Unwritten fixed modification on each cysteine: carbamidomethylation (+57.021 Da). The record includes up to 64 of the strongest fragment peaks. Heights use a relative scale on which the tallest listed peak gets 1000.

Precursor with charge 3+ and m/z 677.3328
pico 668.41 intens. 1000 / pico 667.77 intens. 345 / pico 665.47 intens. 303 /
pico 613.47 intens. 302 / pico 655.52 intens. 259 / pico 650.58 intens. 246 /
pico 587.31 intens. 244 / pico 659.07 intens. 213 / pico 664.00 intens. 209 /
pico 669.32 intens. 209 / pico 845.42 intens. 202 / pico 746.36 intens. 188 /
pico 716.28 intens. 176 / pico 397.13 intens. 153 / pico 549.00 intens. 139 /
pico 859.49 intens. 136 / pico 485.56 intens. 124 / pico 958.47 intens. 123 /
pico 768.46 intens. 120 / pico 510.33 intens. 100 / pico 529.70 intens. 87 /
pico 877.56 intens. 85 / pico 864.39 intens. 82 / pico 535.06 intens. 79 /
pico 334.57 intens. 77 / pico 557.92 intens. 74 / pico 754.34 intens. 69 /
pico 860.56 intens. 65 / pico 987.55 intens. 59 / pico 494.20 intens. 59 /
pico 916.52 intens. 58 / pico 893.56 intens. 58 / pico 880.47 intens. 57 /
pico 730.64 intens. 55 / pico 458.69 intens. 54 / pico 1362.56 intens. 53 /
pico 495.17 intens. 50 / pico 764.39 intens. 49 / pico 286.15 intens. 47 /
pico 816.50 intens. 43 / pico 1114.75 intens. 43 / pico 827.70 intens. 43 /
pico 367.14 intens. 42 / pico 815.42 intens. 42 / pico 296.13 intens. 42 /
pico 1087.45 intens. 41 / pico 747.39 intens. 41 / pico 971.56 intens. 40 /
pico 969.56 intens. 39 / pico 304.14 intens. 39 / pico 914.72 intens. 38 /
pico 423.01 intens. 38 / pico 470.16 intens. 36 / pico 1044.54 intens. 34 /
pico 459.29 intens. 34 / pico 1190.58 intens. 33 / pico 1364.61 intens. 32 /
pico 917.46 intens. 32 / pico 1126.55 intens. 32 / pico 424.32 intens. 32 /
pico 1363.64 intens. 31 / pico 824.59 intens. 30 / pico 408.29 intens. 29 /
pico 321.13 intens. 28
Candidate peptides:
- YRQTVM[Oxidation]FTATM[Oxidation]PPAVER (prob. 0.90)
Modified residues: oxidation on M6 and oxidation on M11; Monoisotopic mass: 2028.9761 Da; Share of listed intensity explained: 30%; Bond coverage: 5 of 16; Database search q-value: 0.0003; Species: Homo sapiens; Observed mass: 2028.977 Da
Matched peaks: 304.14 = y2 +ER, 668.41 = y6, 815.42 = y7 +M[Oxidation], 408.29 = y7(2+), 916.52 = y8 +T, 458.69 = y8(2+), 987.55 = y9 +A, 494.20 = y9(2+), 557.92 = b9(2+), 1362.56 = b11 +TM[Oxidation], 864.39 = b15(2+), 485.56 = y9-18(2+) or y9-17(2+), 549.00 = b9-18(2+) or b4, 669.32 = y6+i, 917.46 = y8+i, 1363.64 = b11+i

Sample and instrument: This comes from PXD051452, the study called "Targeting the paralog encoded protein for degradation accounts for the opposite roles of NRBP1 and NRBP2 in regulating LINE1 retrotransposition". The origin of the sample is Homo sapiens. Conditions of this sample: strain: MCF-7; material: cells; extract: immunoprecipitate, in-gel trypsin digest. Proteins were digested with trypsin. Low-resolution MS/MS; allow 0.5 m/z on fragment masses.